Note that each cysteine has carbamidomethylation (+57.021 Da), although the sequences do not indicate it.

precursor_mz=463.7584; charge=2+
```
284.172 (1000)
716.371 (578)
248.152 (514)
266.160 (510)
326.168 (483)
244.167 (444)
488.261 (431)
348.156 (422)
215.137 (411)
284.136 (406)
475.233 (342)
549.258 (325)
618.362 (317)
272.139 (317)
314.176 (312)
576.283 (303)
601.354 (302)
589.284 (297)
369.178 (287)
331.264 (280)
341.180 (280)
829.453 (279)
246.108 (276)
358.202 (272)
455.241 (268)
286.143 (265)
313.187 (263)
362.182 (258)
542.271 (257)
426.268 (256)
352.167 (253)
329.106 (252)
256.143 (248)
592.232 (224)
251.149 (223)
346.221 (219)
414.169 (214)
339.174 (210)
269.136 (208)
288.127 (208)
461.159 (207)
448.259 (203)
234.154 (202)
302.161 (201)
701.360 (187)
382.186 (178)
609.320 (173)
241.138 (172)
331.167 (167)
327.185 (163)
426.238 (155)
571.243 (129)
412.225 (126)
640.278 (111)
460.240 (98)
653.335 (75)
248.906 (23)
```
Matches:
1. PIDLGFHK 99%
PTMs: none
Calculated monoisotopic mass: 925.5022 Da
Share of listed intensity explained: 24%
Observed mass: 925.502 Da
Residues whose order the peaks leave open: G5-F6, H7-K8
Fragment matches: 284.172 [y(2) +HK], 488.261 [y(4) +GF], 601.354 [y(5) +L], 716.371 [y(6) +D], 829.453 [y(7) +I], 326.168 [b(3) +PID], 266.160 [y(2)-H2O], 455.241 [p-NH3++]

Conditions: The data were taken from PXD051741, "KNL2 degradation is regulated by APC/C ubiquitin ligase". The sample analysed here came from Arabidopsis thaliana. Sample details: extract: IgG bead affinity purification, in-gel tryptic digest. The protease here was trypsin. Instrument | maXis.